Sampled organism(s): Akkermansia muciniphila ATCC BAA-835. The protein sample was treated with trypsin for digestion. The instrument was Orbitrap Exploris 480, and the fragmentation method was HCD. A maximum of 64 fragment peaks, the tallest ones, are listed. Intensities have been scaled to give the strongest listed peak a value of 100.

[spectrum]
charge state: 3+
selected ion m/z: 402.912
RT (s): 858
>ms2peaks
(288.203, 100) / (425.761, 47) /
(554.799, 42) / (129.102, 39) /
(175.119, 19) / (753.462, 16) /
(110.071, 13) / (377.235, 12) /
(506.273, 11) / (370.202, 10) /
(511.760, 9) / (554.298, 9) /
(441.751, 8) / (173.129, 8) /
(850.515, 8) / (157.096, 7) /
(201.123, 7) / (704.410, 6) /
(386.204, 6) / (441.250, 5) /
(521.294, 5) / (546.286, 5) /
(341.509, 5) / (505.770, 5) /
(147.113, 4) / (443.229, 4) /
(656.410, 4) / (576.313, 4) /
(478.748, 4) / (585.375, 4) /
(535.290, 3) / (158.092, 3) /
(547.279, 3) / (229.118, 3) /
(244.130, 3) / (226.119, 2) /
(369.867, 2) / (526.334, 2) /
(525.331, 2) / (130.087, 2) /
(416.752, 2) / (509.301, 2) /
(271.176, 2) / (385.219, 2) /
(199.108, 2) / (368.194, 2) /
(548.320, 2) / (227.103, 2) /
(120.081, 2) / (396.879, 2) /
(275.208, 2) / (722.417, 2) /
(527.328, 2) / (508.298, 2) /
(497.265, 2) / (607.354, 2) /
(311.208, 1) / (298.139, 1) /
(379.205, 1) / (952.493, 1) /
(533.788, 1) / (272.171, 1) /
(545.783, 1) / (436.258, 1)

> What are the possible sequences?
1. GVSLPPAGGPVKK: high, 99%

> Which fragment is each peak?
129.10 = a2 | 130.09 = y1-NH3 | 147.11 = y1 | 157.10 = b2 | 226.12 = b3-H2O | 244.13 = b3 | 275.21 = y2 | 377.24 = y8(2+) | 425.76 = y9(2+) | 436.26 = b5-H2O | 585.38 = y6 | 656.41 = y7 | 753.46 = y8 | 850.52 = y9

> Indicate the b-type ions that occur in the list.
b2 and b3.

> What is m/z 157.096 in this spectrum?
m/z 157.096 is labelled b2, which refers to the first 2 residues (GV), charge 1+.

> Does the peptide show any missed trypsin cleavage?
1 found, after K12.